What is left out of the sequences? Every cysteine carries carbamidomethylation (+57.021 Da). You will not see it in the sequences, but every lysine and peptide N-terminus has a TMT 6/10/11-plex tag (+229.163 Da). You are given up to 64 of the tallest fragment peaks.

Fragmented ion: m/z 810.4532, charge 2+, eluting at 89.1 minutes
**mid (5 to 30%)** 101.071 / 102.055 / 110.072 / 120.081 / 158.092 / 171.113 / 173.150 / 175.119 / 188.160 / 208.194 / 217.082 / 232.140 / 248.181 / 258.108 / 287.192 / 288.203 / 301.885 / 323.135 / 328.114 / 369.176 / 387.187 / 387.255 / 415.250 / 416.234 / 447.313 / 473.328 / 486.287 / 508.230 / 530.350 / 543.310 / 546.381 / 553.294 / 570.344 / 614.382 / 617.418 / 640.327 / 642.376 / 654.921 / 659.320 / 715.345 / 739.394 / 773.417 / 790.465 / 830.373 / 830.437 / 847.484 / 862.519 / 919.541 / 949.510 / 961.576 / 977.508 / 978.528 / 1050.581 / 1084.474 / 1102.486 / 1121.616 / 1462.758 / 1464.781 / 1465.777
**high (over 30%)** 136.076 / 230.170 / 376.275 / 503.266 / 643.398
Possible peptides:
#1 GQAGVMGFP[Oxidation]GPK (90%)
Modified residues: oxidation on P9
Theoretical neutral mass: 1618.8907 Da
Mass error: +0.7 ppm
Bonds covered: 11 of 11
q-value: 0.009
From protein: Collagen alpha-1(I) chain (Col1a1, P11087)
Taxon: Mus musculus
Interpreted peaks:
230.170: cleaved tag
643.398: y4
376.275: y1
473.328: y2
830.437: b7
642.376: b5
614.382: a5
415.250: b2
287.192: b1
543.310: b4
977.508: b8
949.510: a8
773.417: b6
847.484: y6
387.255: a2
486.287: b3
530.350: y3
120.081: imm(F)
790.465: y5
978.528: y7
101.071: imm(Q)

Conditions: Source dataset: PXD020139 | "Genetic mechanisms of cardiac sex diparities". Organism of origin: Mus musculus. Recorded for this sample: material: heart; mixed conditions: sexes and strains or genotypes in one TMT set; fraction: 3. Protease: trypsin. Spectra were recorded on Q Exactive HF using HCD fragmentation.